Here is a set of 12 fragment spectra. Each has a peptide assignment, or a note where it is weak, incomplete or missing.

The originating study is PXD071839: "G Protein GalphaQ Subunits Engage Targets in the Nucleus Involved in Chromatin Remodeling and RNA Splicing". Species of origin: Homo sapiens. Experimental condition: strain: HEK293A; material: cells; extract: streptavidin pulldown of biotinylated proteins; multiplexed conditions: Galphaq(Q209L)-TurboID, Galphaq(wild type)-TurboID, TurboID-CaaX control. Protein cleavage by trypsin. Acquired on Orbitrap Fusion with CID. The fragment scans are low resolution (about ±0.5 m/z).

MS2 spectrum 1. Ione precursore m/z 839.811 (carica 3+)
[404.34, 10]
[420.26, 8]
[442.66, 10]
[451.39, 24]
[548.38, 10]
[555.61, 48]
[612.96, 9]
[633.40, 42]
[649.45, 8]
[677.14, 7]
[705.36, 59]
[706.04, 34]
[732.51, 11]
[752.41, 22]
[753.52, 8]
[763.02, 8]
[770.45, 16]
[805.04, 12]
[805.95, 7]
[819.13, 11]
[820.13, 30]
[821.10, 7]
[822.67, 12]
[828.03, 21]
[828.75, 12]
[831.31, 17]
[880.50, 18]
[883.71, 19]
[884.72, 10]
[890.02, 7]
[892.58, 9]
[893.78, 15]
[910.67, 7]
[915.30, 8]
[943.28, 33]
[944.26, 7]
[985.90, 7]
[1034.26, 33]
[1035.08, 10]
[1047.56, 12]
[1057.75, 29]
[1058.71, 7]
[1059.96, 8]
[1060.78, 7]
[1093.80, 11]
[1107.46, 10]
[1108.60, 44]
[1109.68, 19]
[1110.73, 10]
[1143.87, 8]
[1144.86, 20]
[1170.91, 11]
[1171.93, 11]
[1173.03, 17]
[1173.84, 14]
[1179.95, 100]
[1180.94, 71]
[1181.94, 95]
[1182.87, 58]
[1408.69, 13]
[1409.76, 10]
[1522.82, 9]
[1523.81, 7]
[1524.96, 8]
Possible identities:
* [+304.2071]-VNDVC[+57.0215]TN[+0.9840]GQDLIK[+304.2071]K[+304.2071], 98%
Chemical formula: C90[13C]21H188N22[15N]6O34S
Marked peaks: 451.39 -> y1; 883.71 -> y2; 442.66 -> y2 2+; 555.61 -> y4 2+; 612.96 -> y5 2+; 677.14 -> y6 2+; 1524.96 -> y8; 763.02 -> y8 2+; 893.78 -> y10 2+; 943.28 -> y11 2+; 1057.75 -> y13 2+; 404.34 -> b1; 633.40 -> b3; 732.51 -> b4; 892.58 -> b5; 1108.60 -> b7; 1408.69 -> b10; 1034.26 -> b13 2+; 752.41 -> b11-H2O 2+; 884.72 -> y2 iso1; 1109.68 -> b7 iso1; 1409.76 -> b10 iso1

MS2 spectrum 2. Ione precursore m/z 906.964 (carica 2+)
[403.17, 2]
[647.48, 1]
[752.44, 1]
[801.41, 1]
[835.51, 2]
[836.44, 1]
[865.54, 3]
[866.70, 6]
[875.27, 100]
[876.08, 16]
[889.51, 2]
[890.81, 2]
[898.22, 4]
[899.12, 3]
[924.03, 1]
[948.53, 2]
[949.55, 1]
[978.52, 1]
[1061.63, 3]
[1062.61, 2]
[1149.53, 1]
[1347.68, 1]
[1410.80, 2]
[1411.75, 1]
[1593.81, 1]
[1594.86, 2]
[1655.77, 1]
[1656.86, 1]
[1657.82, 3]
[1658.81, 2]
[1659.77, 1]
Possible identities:
* [+304.2071]-SETNVILSM[+15.9949]DNNR, 80%
Marked peaks: 403.17 -> y3; 865.54 -> y7; 835.51 -> b5; 948.53 -> b6; 1061.63 -> b7; 1410.80 -> b10; 898.22 -> p-H2O 2+; 836.44 -> b5 iso1; 949.55 -> b6 iso1; 1062.61 -> b7 iso1; 1411.75 -> b10 iso1

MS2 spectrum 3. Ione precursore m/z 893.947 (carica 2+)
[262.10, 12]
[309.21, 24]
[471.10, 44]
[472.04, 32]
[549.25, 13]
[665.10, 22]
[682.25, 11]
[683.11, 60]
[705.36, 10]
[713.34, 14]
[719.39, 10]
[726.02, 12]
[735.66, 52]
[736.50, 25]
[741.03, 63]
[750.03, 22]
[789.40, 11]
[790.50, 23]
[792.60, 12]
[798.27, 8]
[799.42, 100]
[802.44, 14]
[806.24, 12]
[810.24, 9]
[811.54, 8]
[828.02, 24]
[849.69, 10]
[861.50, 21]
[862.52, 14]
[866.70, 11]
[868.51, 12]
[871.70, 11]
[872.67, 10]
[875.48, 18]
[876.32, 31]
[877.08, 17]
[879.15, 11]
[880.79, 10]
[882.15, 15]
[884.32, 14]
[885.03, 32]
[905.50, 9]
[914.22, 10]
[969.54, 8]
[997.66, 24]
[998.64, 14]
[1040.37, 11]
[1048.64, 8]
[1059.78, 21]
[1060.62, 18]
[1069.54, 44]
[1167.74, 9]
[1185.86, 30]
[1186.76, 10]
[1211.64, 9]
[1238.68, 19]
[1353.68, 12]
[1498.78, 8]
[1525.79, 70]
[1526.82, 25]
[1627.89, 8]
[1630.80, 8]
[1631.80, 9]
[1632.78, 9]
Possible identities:
* [+304.2071]-EDAGEVTFSLGN[+0.9840]SR, 50%
Marked peaks: 262.10 -> y2; 1167.74 -> y11; 1238.68 -> y12; 549.25 -> b2; 806.24 -> b5; 905.50 -> b6; 1525.79 -> b12; 1353.68 -> y13 or b10; 885.03 -> p-H2O 2+; 1526.82 -> b12 iso1

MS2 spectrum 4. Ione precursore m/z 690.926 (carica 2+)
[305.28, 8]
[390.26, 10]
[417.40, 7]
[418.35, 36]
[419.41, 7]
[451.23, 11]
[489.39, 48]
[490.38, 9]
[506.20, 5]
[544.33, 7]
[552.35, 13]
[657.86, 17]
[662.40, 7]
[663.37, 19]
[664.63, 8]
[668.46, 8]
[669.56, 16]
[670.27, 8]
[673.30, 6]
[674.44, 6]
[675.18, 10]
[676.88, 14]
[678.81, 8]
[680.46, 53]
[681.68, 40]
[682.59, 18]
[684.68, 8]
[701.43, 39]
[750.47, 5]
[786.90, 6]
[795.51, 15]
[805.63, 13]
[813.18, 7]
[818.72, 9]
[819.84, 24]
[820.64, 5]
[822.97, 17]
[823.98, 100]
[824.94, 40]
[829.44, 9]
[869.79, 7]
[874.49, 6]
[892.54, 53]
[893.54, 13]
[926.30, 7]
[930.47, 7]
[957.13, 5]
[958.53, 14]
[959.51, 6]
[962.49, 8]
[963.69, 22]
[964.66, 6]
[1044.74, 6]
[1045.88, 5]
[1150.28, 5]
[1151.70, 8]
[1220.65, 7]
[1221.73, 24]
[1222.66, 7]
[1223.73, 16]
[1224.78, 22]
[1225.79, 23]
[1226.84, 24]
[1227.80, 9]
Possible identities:
* [+304.2071]-LAPN[+0.9840]QTK[+304.2071], 99%
Chemical formula: C49[13C]14H107N11[15N]4O18
Marked peaks: 451.23 -> y1; 552.35 -> y2; 680.46 -> y3; 795.51 -> y4; 892.54 -> y5; 963.69 -> y6; 418.35 -> b1; 489.39 -> b2; 701.43 -> b4; 829.44 -> b5; 930.47 -> b6; 662.40 -> y3-H2O; 663.37 -> y3-NH3; 874.49 -> y5-H2O; 390.26 -> a1; 419.41 -> b1 iso1; 490.38 -> b2 iso1; 893.54 -> y5 iso1; 964.66 -> y6 iso1

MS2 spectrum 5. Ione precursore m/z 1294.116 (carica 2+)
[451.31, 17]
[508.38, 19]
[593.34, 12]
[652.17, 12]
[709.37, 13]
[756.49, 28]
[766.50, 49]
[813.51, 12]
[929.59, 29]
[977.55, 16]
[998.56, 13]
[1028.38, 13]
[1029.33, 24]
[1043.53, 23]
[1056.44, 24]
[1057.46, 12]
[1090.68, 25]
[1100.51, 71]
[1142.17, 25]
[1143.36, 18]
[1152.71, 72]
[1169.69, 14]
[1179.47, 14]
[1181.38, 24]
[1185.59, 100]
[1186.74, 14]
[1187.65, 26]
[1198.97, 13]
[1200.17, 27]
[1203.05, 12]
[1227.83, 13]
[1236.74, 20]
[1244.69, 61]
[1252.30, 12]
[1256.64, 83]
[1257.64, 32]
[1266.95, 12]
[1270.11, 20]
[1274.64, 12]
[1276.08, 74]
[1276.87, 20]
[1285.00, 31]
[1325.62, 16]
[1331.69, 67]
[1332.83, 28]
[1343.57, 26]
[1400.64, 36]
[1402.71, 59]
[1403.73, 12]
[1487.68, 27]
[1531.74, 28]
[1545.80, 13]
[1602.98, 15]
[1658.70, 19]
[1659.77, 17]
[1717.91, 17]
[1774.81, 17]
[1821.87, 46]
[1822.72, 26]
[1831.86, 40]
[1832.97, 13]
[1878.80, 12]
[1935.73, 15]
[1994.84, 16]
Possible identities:
* [+304.2071]-SGGSYGGGEEASGSGGGYGGGSGK[+304.2071], 99%
Chemical formula: C94[13C]14H165N27[15N]4O42
Marked peaks: 451.31 -> y1; 508.38 -> y2; 709.37 -> y5; 766.50 -> y6; 929.59 -> y7; 1043.53 -> y9; 1100.51 -> y10; 1187.65 -> y11; 1244.69 -> y12; 1331.69 -> y13; 1402.71 -> y14; 1531.74 -> y15; 1717.91 -> y17; 1774.81 -> y18; 1831.86 -> y19; 1994.84 -> y20; 593.34 -> b4; 756.49 -> b5; 813.51 -> b6; 1056.44 -> b9; 1185.59 -> b10; 1256.64 -> b11; 1343.57 -> b12; 1400.64 -> b13; 1487.68 -> b14; 1658.70 -> b17; 1821.87 -> b18; 1878.80 -> b19; 1935.73 -> b20; 1169.69 -> y11-H2O; 1325.62 -> b12-H2O; 1285.00 -> p-H2O 2+; 1057.46 -> b9 iso1; 1186.74 -> b10 iso1; 1257.64 -> b11 iso1; 1332.83 -> y13 iso1; 1403.73 -> y14 iso1; 1659.77 -> b17 iso1; 1822.72 -> b18 iso1; 1832.97 -> y19 iso1

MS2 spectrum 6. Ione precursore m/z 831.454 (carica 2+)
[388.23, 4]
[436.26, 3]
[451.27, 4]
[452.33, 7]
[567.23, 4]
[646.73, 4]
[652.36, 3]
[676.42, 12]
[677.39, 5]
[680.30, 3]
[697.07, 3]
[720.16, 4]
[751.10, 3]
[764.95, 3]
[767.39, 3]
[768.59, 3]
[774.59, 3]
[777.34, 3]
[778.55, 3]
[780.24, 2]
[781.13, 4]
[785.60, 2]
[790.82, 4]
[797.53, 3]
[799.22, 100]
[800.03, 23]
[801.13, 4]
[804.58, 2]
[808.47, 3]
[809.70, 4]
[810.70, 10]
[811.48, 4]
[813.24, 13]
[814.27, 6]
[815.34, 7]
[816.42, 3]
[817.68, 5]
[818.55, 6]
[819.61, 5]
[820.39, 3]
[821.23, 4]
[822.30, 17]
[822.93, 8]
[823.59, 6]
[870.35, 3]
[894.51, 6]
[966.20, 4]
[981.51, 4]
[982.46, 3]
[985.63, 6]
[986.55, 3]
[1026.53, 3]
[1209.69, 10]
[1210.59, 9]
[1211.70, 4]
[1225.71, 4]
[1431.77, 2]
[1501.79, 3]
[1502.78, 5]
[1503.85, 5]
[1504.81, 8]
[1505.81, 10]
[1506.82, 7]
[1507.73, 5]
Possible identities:
* [+304.2071]-MMLSNQNSK[+304.2071] at M+1, 90%
Chemical formula: C57[13C]14H123N15[15N]4O21S2
Marked peaks: 451.27 -> y1; 894.51 -> y5; 1225.71 -> y8; 436.26 -> b1; 567.23 -> b2; 680.30 -> b3; 767.39 -> b4

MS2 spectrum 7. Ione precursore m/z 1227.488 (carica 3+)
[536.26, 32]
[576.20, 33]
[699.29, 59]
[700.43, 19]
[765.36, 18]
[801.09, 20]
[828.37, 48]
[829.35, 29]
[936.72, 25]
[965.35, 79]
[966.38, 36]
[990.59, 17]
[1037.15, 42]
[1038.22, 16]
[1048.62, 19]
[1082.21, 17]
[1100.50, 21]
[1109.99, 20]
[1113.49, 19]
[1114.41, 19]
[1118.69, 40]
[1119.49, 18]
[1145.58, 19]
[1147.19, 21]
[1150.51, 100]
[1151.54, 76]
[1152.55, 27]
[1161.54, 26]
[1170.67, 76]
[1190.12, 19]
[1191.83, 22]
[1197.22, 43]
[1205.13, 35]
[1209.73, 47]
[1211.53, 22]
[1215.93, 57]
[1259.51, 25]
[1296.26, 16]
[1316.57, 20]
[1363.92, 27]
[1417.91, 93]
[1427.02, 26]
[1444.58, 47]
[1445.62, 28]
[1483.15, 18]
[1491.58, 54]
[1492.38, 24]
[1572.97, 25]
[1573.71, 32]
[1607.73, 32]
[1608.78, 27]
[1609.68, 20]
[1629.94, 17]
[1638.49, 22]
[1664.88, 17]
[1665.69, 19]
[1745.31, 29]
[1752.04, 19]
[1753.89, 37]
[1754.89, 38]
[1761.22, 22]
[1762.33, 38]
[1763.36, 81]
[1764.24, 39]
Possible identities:
* [+304.2071]-TGSSQSSC[+57.0215]C[+57.0215]GQYGSGGSQSC[+57.0215]SN[+0.9840]GQHEYGSC[+57.0215]GR at M+1, 85%
Chemical formula: C134[13C]7H216N46[15N]2O60S4
Marked peaks: 536.26 -> y5; 699.29 -> y6; 828.37 -> y7; 965.35 -> y8; 1150.51 -> y10; 936.72 -> y17 2+; 1037.15 -> y20 2+; 1118.69 -> y21 2+; 765.36 -> b5; 1259.51 -> b9; 1316.57 -> b10; 1444.58 -> b11; 1607.73 -> b12; 1427.02 -> b25 2+; 1491.58 -> b26 2+; 1572.97 -> b27 2+; 700.43 -> y6 iso1; 829.35 -> y7 iso1; 966.38 -> y8 iso1; 1151.54 -> y10 iso1; 1445.62 -> b11 iso1; 1608.78 -> b12 iso1

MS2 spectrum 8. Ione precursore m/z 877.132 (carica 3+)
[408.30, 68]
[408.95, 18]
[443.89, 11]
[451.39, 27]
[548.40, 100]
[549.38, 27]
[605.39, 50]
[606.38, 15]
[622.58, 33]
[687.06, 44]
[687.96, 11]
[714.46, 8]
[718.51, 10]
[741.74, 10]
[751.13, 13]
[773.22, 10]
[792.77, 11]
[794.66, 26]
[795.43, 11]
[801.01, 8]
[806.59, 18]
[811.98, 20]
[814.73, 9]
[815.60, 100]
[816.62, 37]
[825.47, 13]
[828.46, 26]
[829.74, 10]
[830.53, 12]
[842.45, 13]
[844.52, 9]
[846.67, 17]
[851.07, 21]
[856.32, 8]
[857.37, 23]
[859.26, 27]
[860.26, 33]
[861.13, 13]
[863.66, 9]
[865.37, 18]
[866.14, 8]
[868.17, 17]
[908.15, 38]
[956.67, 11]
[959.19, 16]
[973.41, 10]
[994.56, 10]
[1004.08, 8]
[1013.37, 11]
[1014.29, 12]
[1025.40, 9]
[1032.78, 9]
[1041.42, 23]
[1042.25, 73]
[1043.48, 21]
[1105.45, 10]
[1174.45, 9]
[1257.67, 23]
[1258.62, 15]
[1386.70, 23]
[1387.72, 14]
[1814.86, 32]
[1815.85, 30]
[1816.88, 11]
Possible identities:
* NVTLTLAEEASQEPEMAPLGPK[+304.2071], 99%
Chemical formula: C108[13C]7H190N26[15N]2O39S
Marked peaks: 451.39 -> y1; 548.40 -> y2; 605.39 -> y3; 718.51 -> y4; 815.60 -> y5; 408.30 -> y5 2+; 443.89 -> y6 2+; 622.58 -> y9 2+; 687.06 -> y10 2+; 751.13 -> y11 2+; 794.66 -> y12 2+; 959.19 -> y15 2+; 994.56 -> y16 2+; 842.45 -> b8; 1257.67 -> b12; 1386.70 -> b13; 1814.86 -> b17; 908.15 -> b17 2+; 956.67 -> b18 2+; 1013.37 -> b19 2+; 1041.42 -> b20 2+; 825.47 -> b8-NH3; 863.66 -> b16-H2O 2+; 1004.08 -> b19-H2O 2+; 549.38 -> y2 iso1; 606.38 -> y3 iso1; 816.62 -> y5 iso1; 1258.62 -> b12 iso1; 1387.72 -> b13 iso1; 1815.85 -> b17 iso1

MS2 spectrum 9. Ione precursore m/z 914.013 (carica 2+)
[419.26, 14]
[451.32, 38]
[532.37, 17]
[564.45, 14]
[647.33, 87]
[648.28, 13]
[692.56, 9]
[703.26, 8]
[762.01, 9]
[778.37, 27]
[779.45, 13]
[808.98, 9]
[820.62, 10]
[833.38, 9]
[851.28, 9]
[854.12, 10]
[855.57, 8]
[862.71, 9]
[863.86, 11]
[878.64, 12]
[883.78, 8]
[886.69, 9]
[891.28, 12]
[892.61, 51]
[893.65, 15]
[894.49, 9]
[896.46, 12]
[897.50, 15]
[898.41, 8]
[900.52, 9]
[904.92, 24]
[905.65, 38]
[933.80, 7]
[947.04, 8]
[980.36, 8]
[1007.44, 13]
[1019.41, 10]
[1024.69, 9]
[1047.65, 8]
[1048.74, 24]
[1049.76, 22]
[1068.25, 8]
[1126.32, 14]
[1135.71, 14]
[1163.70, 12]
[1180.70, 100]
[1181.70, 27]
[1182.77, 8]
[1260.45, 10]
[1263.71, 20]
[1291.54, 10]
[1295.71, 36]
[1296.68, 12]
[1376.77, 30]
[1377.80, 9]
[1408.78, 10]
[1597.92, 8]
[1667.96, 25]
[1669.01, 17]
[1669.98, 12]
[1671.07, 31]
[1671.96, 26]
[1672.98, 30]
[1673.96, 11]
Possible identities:
* [+304.2071]-NLN[+0.9840]SC[+57.0215]LQQLK[+304.2071], 99%
Chemical formula: C66[13C]14H137N17[15N]4O24S
Marked peaks: 451.32 -> y1; 564.45 -> y2; 692.56 -> y3; 820.62 -> y4; 933.80 -> y5; 1180.70 -> y7; 1295.71 -> y8; 1408.78 -> y9; 419.26 -> b1; 532.37 -> b2; 647.33 -> b3; 894.49 -> b5; 1007.44 -> b6; 1135.71 -> b7; 1263.71 -> b8; 1376.77 -> b9; 1163.70 -> y7-NH3; 904.92 -> p-H2O 2+; 648.28 -> b3 iso1; 1181.70 -> y7 iso1; 1296.68 -> y8 iso1; 1377.80 -> b9 iso1

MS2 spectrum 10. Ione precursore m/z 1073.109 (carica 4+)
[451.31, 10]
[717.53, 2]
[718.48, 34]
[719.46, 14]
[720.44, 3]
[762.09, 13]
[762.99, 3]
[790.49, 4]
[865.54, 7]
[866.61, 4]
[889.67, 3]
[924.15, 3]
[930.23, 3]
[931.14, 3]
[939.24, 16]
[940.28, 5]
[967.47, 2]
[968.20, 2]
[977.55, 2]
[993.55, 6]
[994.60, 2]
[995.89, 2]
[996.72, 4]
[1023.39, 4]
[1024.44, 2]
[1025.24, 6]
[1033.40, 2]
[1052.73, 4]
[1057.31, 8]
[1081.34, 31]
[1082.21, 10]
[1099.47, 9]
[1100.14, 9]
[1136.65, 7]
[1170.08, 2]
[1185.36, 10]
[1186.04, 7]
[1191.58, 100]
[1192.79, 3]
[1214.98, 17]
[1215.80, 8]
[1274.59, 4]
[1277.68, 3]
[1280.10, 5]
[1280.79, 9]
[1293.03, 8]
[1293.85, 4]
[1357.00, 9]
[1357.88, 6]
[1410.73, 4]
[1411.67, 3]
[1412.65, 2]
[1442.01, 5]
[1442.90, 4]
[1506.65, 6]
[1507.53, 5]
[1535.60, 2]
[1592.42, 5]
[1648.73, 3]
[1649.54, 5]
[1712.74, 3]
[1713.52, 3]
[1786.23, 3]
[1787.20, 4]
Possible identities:
* [+304.2071]-GSLGATGEIK[+304.2071]GPTVGGGLPGIGVQGLEGNLQM[+15.9949]PGIK[+304.2071] at M+1, 50%
* [+304.2071]-GSLGATGEIK[+304.2071]GPTVGGGLPGIGVQ[+0.9840]GLEGNLQM[+15.9949]PGIK[+304.2071], 20%
* [+304.2071]-GSLGATGEIK[+304.2071]GPTVGGGLPGIGVQGLEGN[+0.9840]LQM[+15.9949]PGIK[+304.2071], 10%
Marked peaks for the first candidate: 451.31 -> y1; 718.48 -> y4; 865.54 -> y5; 993.55 -> y6; 1277.68 -> y9; 931.14 -> y15 2+; 1280.79 -> y34 3+; 977.55 -> b8; 762.09 -> b10 2+; 790.49 -> b11 2+; 889.67 -> b13 2+; 939.24 -> b14 2+; 1081.34 -> b18 2+; 1214.98 -> b21 2+; 1293.03 -> b23 2+; 1357.00 -> b24 2+; 1442.01 -> b26 2+; 1506.65 -> b27 2+; 719.46 -> y4 iso1; 866.61 -> y5 iso1; 994.60 -> y6 iso1

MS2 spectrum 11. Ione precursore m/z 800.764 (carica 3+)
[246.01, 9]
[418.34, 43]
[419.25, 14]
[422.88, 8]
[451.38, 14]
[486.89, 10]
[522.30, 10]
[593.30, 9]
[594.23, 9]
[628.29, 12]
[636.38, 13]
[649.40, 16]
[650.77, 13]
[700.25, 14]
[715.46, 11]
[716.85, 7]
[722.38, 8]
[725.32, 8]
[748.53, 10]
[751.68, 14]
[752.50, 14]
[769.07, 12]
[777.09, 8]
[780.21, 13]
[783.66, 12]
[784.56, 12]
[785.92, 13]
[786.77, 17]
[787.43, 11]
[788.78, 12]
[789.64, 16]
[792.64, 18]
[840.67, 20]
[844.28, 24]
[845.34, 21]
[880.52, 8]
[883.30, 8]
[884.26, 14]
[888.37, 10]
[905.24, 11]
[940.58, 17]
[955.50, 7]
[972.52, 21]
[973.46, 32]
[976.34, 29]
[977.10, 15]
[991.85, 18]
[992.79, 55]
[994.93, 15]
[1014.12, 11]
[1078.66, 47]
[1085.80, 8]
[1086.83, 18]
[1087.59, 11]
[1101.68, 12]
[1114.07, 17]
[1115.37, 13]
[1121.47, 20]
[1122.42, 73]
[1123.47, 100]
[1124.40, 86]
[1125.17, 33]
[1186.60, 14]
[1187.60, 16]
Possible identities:
* [+304.2071]-IPLSQEEITLQGH[+57.0215]AFEAR, 90%
Chemical formula: C100[13C]7H171N27[15N]2O33
Marked peaks: 246.01 -> y2; 522.30 -> y4; 593.30 -> y5; 787.43 -> y6; 844.28 -> y7; 422.88 -> y7 2+; 1186.60 -> y10; 650.77 -> y11 2+; 991.85 -> y17 2+; 418.34 -> b1; 628.29 -> b3; 1101.68 -> b7; 1114.07 -> b17 2+; 649.40 -> b9-H2O 2+; 486.89 -> y8 2+ or b6 2+; 972.52 -> y8 or b6; 419.25 -> b1 iso1

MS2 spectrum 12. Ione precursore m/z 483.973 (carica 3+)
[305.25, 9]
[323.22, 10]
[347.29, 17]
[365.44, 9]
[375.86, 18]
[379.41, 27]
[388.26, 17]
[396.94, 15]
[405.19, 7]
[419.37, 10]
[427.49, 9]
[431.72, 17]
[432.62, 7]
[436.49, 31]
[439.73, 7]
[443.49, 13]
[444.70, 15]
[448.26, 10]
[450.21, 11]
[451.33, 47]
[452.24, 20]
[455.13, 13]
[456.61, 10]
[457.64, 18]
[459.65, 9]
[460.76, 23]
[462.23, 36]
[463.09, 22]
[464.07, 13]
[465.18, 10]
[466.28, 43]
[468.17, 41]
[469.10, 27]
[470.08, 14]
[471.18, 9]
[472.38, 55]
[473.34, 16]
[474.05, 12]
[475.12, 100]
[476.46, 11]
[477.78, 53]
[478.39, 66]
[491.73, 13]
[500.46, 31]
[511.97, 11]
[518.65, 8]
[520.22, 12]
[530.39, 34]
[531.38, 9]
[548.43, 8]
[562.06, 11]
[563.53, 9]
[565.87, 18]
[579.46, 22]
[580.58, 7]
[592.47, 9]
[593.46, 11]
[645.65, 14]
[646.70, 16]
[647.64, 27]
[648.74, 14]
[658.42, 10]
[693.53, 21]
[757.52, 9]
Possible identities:
* K[+304.2071]PQVNQK[+304.2071], 60%
Marked peaks: 451.33 -> y1; 579.46 -> y2; 693.53 -> y3; 396.94 -> y4 2+; 530.39 -> b2; 658.42 -> b3; 757.52 -> b4; 379.41 -> b4 2+; 436.49 -> b5 2+; 500.46 -> b6 2+; 405.19 -> a1; 478.39 -> p-H2O 3+; 452.24 -> y1 iso1; 531.38 -> b2 iso1; 580.58 -> y2 iso1